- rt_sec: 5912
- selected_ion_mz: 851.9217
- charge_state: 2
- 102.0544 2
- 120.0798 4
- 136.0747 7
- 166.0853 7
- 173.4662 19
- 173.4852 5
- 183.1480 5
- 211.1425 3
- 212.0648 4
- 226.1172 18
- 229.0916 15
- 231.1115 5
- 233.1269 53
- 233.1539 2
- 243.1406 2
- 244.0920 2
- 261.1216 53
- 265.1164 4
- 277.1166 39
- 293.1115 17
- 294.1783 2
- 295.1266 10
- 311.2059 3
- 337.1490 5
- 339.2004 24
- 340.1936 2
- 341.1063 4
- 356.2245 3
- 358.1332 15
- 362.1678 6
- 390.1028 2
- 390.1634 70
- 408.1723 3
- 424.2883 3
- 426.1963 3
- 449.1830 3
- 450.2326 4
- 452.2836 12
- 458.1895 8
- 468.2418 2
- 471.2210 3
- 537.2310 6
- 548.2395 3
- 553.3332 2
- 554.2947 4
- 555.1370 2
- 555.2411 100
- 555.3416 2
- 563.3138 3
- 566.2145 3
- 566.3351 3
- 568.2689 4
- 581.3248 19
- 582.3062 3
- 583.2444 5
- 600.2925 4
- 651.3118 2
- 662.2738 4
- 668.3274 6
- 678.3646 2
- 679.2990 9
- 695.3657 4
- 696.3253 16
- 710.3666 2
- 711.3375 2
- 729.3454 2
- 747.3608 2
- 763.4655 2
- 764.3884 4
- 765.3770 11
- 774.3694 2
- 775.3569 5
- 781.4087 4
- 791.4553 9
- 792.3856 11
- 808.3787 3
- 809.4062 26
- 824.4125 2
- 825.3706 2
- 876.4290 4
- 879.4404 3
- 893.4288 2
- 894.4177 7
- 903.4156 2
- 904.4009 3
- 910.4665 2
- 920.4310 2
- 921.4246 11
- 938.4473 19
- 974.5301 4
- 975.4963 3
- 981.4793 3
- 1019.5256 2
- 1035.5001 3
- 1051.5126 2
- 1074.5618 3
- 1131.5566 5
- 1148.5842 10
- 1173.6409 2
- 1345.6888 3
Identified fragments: 166.0853 y1 +F, 295.1266 y2 +E, 458.1895 y3 +Y, 555.2411 y4 +P, 668.3274 y5 +I, 765.3770 y6 +P, 894.4177 y7 +E, 1345.6888 y11, 229.0916 b2 +NN, 358.1332 b3 +E, 583.2444 b5 +PQ, 696.3253 b6 +L, 809.4062 b7 +L, 938.4473 b8 +E, 1035.5001 b9 +P, 1148.5842 b10 +I, 277.1166 y2-H2O, 537.2310 y4-H2O, 747.3608 y6-H2O, 212.0648 b2-NH3, 341.1063 b3-NH3, 566.2145 b5-NH3, 679.2990 b6-NH3, 792.3856 b7-NH3, 920.4310 b8-H2O, 921.4246 b8-NH3, 1131.5566 b10-NH3, 183.1480 int PI-CO, 211.1425 int PI, 226.1172 int PQ, 233.1269 int PY-CO, 244.0920 int NE, 261.1216 int PY, 265.1164 int YE-CO, 293.1115 int YE, 339.2004 int PQL, 390.1634 int PYE, 452.2836 int PQLL, 468.2418 int EPQL, 581.3248 int PQLLE, 102.0544 imm(E), 120.0798 imm(F), 136.0747 imm(Y)
Suggested sequence: NNEPQLLEPIPYEF (99%)
Modifications: none
Formula: C79H115N17O25
Calculated mass: 1701.8250 Da
Mass error: +2.3 ppm
Intensity explained: 78%
Protein's organism: Labeo rohita
Measured neutral mass: 1701.829 Da
Residues the ladder does not order: P4-Q5

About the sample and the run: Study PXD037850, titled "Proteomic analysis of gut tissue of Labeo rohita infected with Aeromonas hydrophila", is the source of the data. The sample analysed here came from Labeo rohita. The sample: material: intestine tissue; treatment: vehicle (PBS injection); time: 48 hours post infection. Digestion was done with trypsin. The instrument was Orbitrap Fusion, and the fragmentation method was HCD.